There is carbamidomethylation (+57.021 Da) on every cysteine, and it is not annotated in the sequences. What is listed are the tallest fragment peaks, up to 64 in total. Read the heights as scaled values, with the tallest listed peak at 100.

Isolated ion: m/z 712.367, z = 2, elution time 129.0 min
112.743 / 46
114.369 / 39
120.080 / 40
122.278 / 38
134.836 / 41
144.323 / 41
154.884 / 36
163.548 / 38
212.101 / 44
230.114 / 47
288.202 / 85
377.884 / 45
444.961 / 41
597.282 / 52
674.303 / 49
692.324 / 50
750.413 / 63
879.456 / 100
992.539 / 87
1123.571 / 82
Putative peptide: AGTAMLESFIDLR (99%)
Mods: none; Monoisotopic mass: 1422.7177 Da; Matched intensity: 52%; Cleavages seen: 6 of 12; Source protein: Deoxyribodipyrimidine photo-lyase (cpdp, A0A671ULS9); Measured neutral mass: 1422.719 Da
Peak identities:
288.202: y(2)
750.413: y(6)
879.456: y(7)
992.539: y(8)
1123.571: y(9)
230.114: b(3)
212.101: b(3)-H2O
120.080: Imm-F

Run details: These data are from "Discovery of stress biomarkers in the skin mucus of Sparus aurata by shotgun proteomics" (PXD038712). Sample source (organism): Sparus aurata. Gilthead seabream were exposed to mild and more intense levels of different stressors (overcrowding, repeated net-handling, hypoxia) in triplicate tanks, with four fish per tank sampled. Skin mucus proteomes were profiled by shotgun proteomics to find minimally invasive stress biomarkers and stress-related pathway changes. The sample: material: skin mucus; treatment: hypoxia. The digestion used trypsin. The peptides were measured on Q Exactive.